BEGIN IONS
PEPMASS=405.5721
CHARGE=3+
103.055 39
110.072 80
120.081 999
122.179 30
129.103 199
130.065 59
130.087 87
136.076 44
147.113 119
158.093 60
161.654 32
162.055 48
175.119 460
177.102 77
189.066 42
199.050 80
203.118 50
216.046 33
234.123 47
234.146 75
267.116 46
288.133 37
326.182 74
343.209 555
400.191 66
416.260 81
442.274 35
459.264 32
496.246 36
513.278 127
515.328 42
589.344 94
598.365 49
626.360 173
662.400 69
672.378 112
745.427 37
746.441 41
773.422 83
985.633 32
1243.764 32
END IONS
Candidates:
* NRELLFVPAR (confidence 99%)
Molecular formula: C55H91N17O14; Theoretical neutral mass: 1213.6931 Da; Precursor mass error: +1.1 ppm; Cleavages seen: 6 of 9; Source protein: Central glycolytic genes regulator (cggR, O32253); Observed mass: 1213.694 Da; Stretches of unproven order: N1-E3, P8-A9
Assigned peaks: Imm-F = 120.08, y(1)-NH3 = 158.09, y(1) = 175.12, y(3)-NH3 = 326.18, y(3) = 343.21, b(3) = 400.19, y(4) = 442.27, b(4)-NH3 = 496.25, b(4) = 513.28, y(5) = 589.34, a(5) = 598.37, b(5) = 626.36, b(6) = 773.42

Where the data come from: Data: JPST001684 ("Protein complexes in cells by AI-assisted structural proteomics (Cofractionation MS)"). This sample is of Bacillus subtilis subsp. subtilis str. 168 origin. Sample conditions: strain: 168. Cleavage enzyme: trypsin. The spectra were recorded on Q Exactive.